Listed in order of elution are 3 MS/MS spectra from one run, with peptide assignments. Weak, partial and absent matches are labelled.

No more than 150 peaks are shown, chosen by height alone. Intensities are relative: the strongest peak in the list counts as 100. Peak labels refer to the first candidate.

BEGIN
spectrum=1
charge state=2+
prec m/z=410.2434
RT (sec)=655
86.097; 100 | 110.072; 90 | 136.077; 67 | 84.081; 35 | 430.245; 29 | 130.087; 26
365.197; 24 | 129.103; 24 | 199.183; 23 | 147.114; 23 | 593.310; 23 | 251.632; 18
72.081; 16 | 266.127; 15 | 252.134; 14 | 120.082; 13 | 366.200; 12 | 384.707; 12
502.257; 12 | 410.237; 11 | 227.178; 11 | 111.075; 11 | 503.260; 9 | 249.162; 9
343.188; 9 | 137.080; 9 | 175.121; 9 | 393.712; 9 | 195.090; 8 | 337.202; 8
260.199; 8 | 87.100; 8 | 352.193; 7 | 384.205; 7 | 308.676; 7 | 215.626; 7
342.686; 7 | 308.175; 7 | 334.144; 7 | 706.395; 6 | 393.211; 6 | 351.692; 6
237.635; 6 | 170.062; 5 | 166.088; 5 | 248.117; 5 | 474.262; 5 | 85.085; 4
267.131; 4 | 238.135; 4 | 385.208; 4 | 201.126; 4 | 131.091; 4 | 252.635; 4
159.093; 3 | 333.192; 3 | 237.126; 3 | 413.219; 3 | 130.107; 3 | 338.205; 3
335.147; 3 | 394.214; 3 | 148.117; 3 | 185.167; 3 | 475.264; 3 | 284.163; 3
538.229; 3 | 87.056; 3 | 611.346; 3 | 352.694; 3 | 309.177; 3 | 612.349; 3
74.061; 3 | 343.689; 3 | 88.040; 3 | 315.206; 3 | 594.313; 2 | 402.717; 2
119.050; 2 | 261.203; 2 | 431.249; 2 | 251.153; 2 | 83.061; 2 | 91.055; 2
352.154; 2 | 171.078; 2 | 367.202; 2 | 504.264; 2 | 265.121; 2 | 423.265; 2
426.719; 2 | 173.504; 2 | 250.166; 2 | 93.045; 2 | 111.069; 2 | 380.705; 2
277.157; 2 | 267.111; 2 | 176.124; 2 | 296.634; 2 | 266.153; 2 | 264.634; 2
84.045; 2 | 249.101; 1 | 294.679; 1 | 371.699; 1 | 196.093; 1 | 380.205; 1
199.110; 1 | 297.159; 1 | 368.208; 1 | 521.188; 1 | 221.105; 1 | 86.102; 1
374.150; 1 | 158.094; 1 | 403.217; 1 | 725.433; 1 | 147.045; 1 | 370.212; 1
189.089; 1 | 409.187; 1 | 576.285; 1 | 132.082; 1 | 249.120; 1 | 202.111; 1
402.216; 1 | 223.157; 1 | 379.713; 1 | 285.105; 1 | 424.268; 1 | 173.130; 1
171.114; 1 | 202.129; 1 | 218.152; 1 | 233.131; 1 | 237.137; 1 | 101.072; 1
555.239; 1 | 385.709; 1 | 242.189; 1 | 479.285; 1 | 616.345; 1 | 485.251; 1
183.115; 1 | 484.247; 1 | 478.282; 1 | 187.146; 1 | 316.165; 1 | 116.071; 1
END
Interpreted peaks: y1 175.12; y3 333.19; y4 430.25; y4++ 215.63; y5 593.31; y5++ 297.16; y6 706.40; b2 227.18; y1-NH3 158.09; y3-NH3 316.17; y4-NH3 413.22; y5-NH3 576.29; a2 199.18; imm. T 74.06; imm. L/I 86.10; imm. Y 136.08; imm. L/I M+1 87.10; imm. Y M+1 137.08; y1 M+1 176.12; y4 M+1 431.25; y5 M+1 594.31
Rank 1: ILYPTGR
Estimated probability: 70%
Close rivals: none of these, probability 30%

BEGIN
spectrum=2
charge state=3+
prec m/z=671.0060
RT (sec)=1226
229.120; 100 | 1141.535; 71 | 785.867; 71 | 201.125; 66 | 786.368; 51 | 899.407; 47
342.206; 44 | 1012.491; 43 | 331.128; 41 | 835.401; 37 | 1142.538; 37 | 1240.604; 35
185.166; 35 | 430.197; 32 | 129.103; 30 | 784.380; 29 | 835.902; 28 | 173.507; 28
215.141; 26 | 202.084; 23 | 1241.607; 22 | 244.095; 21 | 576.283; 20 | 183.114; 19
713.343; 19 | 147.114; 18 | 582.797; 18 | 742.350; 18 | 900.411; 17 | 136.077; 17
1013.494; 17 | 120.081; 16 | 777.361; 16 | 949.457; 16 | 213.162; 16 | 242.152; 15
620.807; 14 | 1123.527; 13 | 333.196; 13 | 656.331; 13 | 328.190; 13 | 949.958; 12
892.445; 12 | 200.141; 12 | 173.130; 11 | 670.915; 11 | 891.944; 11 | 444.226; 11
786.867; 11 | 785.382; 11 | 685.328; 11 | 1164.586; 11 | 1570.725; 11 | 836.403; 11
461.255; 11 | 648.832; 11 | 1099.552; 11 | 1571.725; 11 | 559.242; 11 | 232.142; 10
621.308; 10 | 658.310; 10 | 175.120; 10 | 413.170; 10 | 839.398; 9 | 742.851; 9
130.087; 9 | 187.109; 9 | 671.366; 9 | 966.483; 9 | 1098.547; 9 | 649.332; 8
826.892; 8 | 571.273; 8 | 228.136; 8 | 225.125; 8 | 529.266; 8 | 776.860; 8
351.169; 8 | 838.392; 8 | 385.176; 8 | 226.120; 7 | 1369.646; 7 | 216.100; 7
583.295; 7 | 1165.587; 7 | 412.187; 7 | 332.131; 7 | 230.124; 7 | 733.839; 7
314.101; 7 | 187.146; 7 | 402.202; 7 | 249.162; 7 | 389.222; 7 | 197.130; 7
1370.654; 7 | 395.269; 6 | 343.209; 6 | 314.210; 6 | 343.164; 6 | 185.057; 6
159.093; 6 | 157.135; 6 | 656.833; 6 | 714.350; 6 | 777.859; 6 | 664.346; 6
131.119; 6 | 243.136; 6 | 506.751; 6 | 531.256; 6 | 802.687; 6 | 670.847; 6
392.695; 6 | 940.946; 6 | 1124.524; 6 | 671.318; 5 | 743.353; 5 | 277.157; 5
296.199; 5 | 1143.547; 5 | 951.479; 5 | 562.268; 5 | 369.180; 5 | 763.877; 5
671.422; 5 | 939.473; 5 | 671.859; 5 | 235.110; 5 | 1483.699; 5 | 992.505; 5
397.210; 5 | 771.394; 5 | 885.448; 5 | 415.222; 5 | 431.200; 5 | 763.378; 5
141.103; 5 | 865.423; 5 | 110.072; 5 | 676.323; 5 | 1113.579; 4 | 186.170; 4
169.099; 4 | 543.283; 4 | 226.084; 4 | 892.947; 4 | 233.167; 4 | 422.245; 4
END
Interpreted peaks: y1 147.11; y2 333.20; y3 461.26; y4 576.28; y5 713.34; y6 784.38; y6++ 392.70; y7 899.41; y8 1012.49; y8++ 506.75; y9 1141.54; y9++ 571.27; y10 1240.60; y10++ 620.81; y11 1369.65; y11++ 685.33; y12 1483.70; y12++ 742.35; y13 1570.73; y13++ 785.87; y14++ 835.40; y15++ 891.94; y16++ 949.46; b2 229.12; b3 342.21; b7 771.39; y1-H2O 129.10; y1-NH3 130.09; y3-NH3 444.23; y9-H2O 1123.53; y9-H2O++ 562.27; y11-H2O++ 676.32; y12-NH3++ 733.84; y13-H2O++ 776.86; y14-NH3++ 826.89; y16-NH3++ 940.95; a2 201.13; a3 314.21; int. VS-H2O 169.10; int. IV-CO 185.17; int. VS 187.11; int. SN 202.08; int. IV 213.16; int. EI-CO 215.14; int. NE-CO 216.10; int. EI-H2O 225.13; int. NE-H2O 226.08; int. EI 243.14; int. NE 244.10; int. DIV 328.19; int. SNE 331.13; int. NEV 343.16; int. DIVS 415.22; int. VSNE 430.20; imm. H 110.07; imm. W 159.09; int. IV-CO M+1 186.17; b2 M+1 230.12; int. SNE M+1 332.13; b3 M+1 343.21; int. VSNE M+1 431.20; y10++ M+1 621.31; y5 M+1 714.35; y12++ M+1 742.85; y12++ M+2 743.35; y6 M+1 785.38; y13++ M+1 786.37; y13++ M+2 786.87; y14++ M+1 835.90; y14++ M+2 836.40; y15++ M+1 892.45; y15++ M+2 892.95; y7 M+1 900.41; y16++ M+1 949.96; y8 M+1 1013.49; y9-H2O M+1 1124.52; y9 M+1 1142.54; y9 M+2 1143.55; y10 M+1 1241.61; y11 M+1 1370.65; y13 M+1 1571.73
Rank 1: IDIVSNEVEIDAHDQWK
Estimated probability: 90%
Close rivals: n/a

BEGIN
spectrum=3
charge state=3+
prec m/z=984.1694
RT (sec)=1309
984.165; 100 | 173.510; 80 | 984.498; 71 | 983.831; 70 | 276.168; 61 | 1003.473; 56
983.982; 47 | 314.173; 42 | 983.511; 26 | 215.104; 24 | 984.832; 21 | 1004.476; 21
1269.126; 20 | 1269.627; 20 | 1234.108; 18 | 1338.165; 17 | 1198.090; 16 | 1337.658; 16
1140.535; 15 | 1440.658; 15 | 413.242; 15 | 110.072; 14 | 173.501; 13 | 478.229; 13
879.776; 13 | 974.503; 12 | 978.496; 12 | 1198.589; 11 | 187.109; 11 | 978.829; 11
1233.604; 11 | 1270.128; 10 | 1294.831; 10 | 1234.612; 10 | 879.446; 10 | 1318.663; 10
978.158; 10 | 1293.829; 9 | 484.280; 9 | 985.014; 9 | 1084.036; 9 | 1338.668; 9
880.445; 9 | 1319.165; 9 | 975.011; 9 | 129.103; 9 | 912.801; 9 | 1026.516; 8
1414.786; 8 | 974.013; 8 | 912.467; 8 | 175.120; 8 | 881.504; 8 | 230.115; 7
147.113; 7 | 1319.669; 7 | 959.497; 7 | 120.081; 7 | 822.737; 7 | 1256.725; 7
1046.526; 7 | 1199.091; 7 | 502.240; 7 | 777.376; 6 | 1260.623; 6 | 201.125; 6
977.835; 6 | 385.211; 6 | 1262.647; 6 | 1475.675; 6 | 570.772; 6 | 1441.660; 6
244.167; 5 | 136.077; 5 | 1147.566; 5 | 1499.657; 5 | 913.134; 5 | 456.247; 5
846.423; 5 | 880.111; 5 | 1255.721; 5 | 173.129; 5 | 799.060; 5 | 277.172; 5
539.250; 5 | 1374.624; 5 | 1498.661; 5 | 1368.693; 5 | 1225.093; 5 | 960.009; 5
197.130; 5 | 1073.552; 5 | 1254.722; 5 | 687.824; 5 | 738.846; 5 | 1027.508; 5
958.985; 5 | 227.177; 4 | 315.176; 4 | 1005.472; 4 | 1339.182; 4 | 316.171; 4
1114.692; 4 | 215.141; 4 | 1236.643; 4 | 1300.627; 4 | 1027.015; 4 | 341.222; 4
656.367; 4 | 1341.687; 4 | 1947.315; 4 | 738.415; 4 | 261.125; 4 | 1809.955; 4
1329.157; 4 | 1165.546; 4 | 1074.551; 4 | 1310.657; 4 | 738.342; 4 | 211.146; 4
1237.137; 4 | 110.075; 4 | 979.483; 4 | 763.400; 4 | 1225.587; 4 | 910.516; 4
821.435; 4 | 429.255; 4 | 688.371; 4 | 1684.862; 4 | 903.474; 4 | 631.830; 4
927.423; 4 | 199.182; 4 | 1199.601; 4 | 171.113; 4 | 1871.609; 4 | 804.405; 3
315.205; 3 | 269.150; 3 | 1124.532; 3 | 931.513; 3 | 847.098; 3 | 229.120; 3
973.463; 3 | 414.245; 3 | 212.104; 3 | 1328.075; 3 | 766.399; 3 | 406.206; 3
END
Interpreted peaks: y1 175.12; y2 276.17; y4 478.23; y7 777.38; y9 1003.47; y9++ 502.24; y10 1140.54; y10++ 570.77; y12 1374.62; y12++ 687.82; y13 1475.68; y13++ 738.34; y18++ 1026.52; y20++ 1147.57; y21++ 1198.09; y22++ 1233.60; y23++ 1269.13; y24++ 1318.66; y24+++ 879.45; y25+++ 912.47; b2 215.10; b3 314.17; b4 413.24; b5 484.28; b7 656.37; b12 1262.65; b12++ 631.83; b13++ 688.37; b17 1809.96; b18++ 974.01; b23++ 1236.64; b25++ 1337.66; y22-NH3++ 1225.09; y23-NH3++ 1260.62; b25-NH3++ 1329.16; a2 187.11; precursor-H2O+++ 977.84; precursor-NH3+++ 978.16; precursor+++ 983.83; int. VA 171.11; int. VT-CO 173.13; int. IL-CO 199.18; int. VT 201.13; int. TQ-H2O 212.10; int. IL 227.18; int. TQ 230.12; int. NIL 341.22; imm. H 110.07; imm. F 120.08; y2 M+1 277.17; b3 M+1 315.18; b4 M+1 414.25; y13++ M+1 738.85; y24+++ M+1 879.78; y24+++ M+2 880.11; y24+++ M+3 880.45; y25+++ M+1 912.80; y25+++ M+2 913.13; precursor-NH3+++ M+1 978.50; precursor-NH3+++ M+2 978.83; precursor+++ M+1 984.17; precursor+++ M+2 984.50; precursor+++ M+3 984.83; y9 M+1 1004.48; y9 M+2 1005.47; y18++ M+1 1027.02; y18++ M+2 1027.51; y21++ M+1 1198.59; y21++ M+2 1199.09; y21++ M+3 1199.60; y22-NH3++ M+1 1225.59; y22++ M+1 1234.11; y22++ M+2 1234.61; b23++ M+1 1237.14; y23++ M+1 1269.63; y23++ M+2 1270.13; y24++ M+1 1319.17; y24++ M+2 1319.67; b25++ M+1 1338.17; b25++ M+2 1338.67
Rank 1: DVVVAATQNHNILVTSFHPELADSDTR isolated at M+1
Estimated probability: 99%
Close rivals: n/a

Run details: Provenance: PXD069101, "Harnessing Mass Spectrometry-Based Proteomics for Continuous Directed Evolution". Biological source: Saccharomyces cerevisiae. Recorded for this sample: method: nano C18 LC, Orbitrap Fusion DDA, label-free. Protease: trypsin. How were the ions fragmented? By HCD.